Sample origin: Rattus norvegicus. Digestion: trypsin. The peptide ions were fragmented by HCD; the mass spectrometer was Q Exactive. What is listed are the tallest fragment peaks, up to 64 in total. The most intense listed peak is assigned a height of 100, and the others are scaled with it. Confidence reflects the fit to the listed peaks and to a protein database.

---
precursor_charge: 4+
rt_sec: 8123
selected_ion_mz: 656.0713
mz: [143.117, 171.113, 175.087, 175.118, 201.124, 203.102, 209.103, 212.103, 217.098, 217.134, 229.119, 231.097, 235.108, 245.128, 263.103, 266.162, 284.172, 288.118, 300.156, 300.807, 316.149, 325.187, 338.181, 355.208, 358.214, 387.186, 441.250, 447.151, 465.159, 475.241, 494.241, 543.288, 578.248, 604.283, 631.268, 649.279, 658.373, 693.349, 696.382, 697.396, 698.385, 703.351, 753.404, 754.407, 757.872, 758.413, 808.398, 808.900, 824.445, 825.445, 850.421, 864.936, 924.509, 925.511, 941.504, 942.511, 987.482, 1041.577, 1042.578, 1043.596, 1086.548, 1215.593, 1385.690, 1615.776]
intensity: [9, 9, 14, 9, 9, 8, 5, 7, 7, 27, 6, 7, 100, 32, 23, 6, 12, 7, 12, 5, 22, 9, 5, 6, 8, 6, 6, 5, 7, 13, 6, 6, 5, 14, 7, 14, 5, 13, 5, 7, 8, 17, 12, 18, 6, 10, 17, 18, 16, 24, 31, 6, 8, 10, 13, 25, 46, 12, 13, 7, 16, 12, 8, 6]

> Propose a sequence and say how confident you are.
DFSDLAPFITEGLEVHFVEHYR
Confidence: very strong

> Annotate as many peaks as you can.
GL-28 internal: 143.117
GL internal: 171.113
y1: 175.118
DL-28 internal: 201.124
TE-28 internal: 203.102
PF-28 internal: 217.134
DL internal: 229.119
TE internal: 231.097
a2: 235.108
PF internal: 245.128
b2: 263.103
TEG internal: 288.118
DLA internal: 300.156
SDL internal: 316.149
y2: 338.181
PFI internal: 358.214
SDLA internal: 387.186
b4-18: 447.151
b4: 465.159
y3: 475.241
y7^2: 494.241
b5: 578.248
y4: 604.283
b6-18: 631.268
b6: 649.279
y11^2: 693.349
y5: 703.351
y12^2: 757.872
y13^2: 808.398
y13^2 iso1: 808.900
y6: 850.421
y14^2: 864.936
y7: 987.482
y8: 1086.548
y9: 1215.593
y11: 1385.690
y13: 1615.776
Probable co-eluting peptide: IPNIFAIGDVVAGPMLAHK [z=3] - y2 284.172, b3 325.187, y3 355.208, y6 696.382, y7 753.404, y8 824.445, b9 941.504